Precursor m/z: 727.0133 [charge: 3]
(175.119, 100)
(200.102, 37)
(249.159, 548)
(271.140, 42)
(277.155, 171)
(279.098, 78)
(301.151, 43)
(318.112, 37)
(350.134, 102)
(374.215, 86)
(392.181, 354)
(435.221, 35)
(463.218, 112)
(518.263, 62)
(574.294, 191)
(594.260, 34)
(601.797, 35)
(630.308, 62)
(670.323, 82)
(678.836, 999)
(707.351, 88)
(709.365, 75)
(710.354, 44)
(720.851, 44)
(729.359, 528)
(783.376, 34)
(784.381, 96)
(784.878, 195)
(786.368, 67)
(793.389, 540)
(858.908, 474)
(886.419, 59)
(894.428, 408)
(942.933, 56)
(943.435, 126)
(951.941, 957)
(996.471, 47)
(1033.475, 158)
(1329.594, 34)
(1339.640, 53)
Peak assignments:
mz,ion
175.119,y1
374.215,y4
574.294,y6
786.368,y8
601.797,y11++
630.308,y12++
678.836,y13++
729.359,y14++
793.389,y15++
858.908,y16++
894.428,y17++
951.941,y18++
1033.475,y19++
277.155,b2
392.181,b3
463.218,b4
594.260,b5
1339.640,y13-NH3
670.323,y13-NH3++
720.851,y14-NH3++
784.381,y15-H2O++
784.878,y15-NH3++
942.933,y18-H2O++
943.435,y18-NH3++
249.159,a2
435.221,a4
200.102,int(GAA)
279.098,int(YD)
318.112,int(DAM)
350.134,int(YDA)
Call: LYDAMQTPGPYRPDAEGAAR
P(correct): 0.99
Other contenders: nothing close
Mods: none
Molecular formula: C94H143N27O31S
Intensity explained: 93%
Protein match: Aminopeptidase N (Pden_4053, A1B9C5)
Observed mass: 2178.018 Da
Order taken from the database: P10-R12, P13-D14, A15-E16, G17-A19

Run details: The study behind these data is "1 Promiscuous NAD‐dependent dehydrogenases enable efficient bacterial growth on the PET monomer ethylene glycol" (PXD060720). Origin (species): Paracoccus denitrificans SD1. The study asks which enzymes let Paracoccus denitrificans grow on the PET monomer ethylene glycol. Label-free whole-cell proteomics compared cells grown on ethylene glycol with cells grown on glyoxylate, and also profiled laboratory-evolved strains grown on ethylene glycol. Sample conditions: material: cells. Proteins were digested with trypsin. MS2 spectra: HCD, acquired on Orbitrap Exploris 480.